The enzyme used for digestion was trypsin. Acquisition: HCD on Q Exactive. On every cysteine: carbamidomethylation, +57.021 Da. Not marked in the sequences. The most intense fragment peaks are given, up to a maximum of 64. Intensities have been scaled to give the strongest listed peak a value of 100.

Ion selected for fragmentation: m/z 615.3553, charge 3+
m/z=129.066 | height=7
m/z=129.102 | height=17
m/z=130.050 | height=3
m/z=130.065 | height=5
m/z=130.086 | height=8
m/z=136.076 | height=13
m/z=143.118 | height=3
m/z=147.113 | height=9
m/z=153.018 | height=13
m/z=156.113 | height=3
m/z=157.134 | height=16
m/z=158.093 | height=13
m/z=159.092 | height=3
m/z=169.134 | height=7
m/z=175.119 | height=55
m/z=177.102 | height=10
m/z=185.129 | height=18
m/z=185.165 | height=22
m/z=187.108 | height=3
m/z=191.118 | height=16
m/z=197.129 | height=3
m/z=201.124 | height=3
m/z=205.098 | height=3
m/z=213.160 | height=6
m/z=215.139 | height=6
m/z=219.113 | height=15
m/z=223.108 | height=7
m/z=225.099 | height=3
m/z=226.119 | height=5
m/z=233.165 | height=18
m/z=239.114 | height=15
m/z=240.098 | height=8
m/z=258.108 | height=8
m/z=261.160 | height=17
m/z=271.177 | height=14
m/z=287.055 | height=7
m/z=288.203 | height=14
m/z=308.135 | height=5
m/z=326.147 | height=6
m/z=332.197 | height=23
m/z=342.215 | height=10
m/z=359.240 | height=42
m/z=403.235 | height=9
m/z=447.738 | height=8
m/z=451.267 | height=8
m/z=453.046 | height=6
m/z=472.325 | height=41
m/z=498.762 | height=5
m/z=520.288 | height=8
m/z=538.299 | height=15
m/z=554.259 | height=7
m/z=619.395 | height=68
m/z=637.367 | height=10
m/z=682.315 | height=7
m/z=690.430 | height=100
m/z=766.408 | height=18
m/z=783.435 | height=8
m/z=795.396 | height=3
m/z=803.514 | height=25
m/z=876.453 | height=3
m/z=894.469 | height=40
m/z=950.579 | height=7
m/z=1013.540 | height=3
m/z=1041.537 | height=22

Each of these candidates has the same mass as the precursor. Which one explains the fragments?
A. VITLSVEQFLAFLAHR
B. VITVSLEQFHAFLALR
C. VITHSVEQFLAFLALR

Candidate C. b and y ions matched to peaks: 2 for A, 7 for B and 16 for C.

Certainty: 99%
Identified fragments:
157.134	int(LA-28)
158.093	y1-17
175.119	y1
185.129	int(LA)
185.165	a2
187.108	int(SV)
191.118	int(AF-28)
197.129	int(IT-18)
213.160	b2
215.139	int(IT)
219.113	int(AF)
225.099	int(HS)
233.165	int(FL-28)
239.114	int(TH)
240.098	int(EQ-18)
258.108	int(EQ)
261.160	int(FL)
271.177	y2-17
288.203	y2
308.135	int(THS-18)
326.147	int(THS)
332.197	int(FLA)
342.215	y3-17
359.240	y3
403.235	int(AFLA)
447.738	b8^2
451.267	b4
472.325	y4
520.288	b5-18
538.299	b5
619.395	y5
637.367	b6
690.430	y6
766.408	b7
803.514	y7
876.453	b8-18
894.469	b8
950.579	y8
1013.540	a9
1041.537	b9